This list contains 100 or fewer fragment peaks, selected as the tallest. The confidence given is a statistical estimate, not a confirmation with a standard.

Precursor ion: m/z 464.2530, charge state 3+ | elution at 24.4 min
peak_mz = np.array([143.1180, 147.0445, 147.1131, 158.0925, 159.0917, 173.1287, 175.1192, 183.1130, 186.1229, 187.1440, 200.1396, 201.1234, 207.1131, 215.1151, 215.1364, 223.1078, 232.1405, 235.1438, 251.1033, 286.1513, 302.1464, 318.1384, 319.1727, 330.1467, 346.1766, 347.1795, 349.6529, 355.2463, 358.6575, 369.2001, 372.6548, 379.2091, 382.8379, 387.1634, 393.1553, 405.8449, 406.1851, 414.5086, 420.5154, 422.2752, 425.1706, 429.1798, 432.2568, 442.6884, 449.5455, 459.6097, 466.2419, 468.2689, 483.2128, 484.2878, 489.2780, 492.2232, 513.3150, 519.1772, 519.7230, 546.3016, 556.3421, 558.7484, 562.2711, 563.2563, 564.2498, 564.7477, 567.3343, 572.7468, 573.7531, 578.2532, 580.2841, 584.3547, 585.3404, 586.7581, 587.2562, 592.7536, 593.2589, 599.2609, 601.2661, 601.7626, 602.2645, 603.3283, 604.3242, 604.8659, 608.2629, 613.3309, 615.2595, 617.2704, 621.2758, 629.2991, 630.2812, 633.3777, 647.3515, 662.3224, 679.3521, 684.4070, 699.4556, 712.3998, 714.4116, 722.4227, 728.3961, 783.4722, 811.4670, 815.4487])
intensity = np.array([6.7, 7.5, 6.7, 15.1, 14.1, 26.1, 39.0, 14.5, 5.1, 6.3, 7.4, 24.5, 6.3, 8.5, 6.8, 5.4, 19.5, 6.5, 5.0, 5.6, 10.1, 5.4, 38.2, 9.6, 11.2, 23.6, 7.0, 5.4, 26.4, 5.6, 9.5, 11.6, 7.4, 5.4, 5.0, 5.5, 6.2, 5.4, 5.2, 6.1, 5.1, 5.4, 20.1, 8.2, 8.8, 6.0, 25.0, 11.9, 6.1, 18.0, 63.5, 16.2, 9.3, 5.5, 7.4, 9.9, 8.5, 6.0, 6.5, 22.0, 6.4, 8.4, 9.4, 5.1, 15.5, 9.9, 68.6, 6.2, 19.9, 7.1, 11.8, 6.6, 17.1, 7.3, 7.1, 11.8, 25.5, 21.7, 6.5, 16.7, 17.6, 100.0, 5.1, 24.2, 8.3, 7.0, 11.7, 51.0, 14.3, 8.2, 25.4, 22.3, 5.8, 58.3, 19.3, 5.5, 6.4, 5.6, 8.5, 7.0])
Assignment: RVVEEVVNSFGR
Est. probability: 99%
Competing matches: none in contention
Mods: none
Formula: C60H99N19O19
Intensity explained: 35%
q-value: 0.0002
Neutral mass: 1389.737 Da
Order not shown by the fragments: R1-V3
Assignments: 158.0925 [y1-NH3]; 175.1192 [y1]; 215.1151 [y2-NH3]; 232.1405 [y2]; 346.1766 [y9+++]; 355.2463 [b3]; 379.2091 [y3]; 466.2419 [y4]; 484.2878 [b4]; 562.2711 [y5-H2O]; 563.2563 [y5-NH3]; 580.2841 [y5]; 585.3404 [a5]; 613.3309 [b5]; 662.3224 [y6-NH3]; 679.3521 [y6]; 684.4070 [a6]; 712.3998 [b6]; 783.4722 [a7]; 811.4670 [b7]

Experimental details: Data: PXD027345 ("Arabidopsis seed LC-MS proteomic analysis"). Organism: Arabidopsis thaliana. Recorded for this sample: strain: Columbia-0; material: germinating seeds; genotype: wild type; extract: total protein, chloroform/methanol precipitation, tryptic digest. Digestion protease: trypsin. The peptide ions were fragmented by HCD; the mass spectrometer was Q Exactive HF.